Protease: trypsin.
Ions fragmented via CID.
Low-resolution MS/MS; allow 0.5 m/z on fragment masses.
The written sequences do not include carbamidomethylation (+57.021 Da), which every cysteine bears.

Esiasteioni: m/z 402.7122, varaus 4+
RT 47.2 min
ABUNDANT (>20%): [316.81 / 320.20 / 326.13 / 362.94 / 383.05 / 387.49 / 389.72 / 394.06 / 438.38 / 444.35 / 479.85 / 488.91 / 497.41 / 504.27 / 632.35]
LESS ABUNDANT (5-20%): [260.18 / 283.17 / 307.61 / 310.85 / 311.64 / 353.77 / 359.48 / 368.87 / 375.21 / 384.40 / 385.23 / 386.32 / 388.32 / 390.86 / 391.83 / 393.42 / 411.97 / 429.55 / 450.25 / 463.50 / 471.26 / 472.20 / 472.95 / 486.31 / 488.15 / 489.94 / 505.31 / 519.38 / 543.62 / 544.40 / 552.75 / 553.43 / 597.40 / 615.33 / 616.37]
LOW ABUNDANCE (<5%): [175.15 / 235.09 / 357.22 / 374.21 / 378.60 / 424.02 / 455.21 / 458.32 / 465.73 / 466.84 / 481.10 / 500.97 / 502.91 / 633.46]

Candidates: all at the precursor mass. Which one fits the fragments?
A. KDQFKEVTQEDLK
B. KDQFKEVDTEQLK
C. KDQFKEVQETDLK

A - KDQFKEVTQEDLK. Count the b and y ions that match: 17 for A, 8 for B and 11 for C.

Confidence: 0.99
Peak assignments: y2 260.18, y5(2+) 316.81, y3-H2O 357.22, y3 375.21, b7(2+) 438.38, b8-H2O(2+) 479.85, b8(2+) 488.91, y4 504.27, y4 isotope 505.31, b4 519.38, b9(2+) 552.75, y5-NH3 615.33, y5-NH3 isotope 616.37, y5 632.35, y5 isotope 633.46